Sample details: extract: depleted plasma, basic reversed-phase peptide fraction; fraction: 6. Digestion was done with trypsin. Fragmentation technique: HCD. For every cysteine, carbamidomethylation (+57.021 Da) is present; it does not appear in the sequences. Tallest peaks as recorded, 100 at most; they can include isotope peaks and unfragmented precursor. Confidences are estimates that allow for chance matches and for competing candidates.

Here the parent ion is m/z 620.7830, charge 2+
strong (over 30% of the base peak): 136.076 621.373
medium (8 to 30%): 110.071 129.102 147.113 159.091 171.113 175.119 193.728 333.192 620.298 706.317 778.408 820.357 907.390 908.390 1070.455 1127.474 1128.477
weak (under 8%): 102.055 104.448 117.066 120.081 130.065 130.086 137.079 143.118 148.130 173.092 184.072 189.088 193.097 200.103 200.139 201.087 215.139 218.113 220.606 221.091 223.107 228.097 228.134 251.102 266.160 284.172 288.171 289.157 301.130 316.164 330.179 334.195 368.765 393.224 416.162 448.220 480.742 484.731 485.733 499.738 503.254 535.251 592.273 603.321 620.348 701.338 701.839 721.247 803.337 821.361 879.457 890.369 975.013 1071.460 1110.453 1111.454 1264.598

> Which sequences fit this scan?
IGYSNNGSDWK
Probability correct: 0.99
Other contenders: none

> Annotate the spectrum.
136.076 = Y immonium | 1127.474 = y(10) | 907.390 = y(8) | 333.192 = y(2) | 1128.477 = y(10) isotope | 820.357 = y(7) | 147.113 = y(1) | 159.091 = W immonium | 908.390 = y(8) isotope | 1070.455 = y(9) | 706.317 = b(7) | 129.102 = y(1)-18 | 171.113 = b(2) | 592.273 = y(5) | 130.086 = y(1)-17 | 193.097 = GY-28 internal | 1071.460 = y(9) isotope | 223.107 = YS-28 internal | 143.118 = a(2) | 890.369 = b(9)-18 | 448.220 = y(3) | 1110.453 = y(10)-17 | 137.079 = Y immonium isotope | 535.251 = b(5) | 251.102 = YS internal | 221.091 = GY internal | 821.361 = y(7) isotope | 316.164 = b(3)-18 | 1111.454 = y(10)-17 isotope | 803.337 = y(7)-17 | 334.195 = y(2) isotope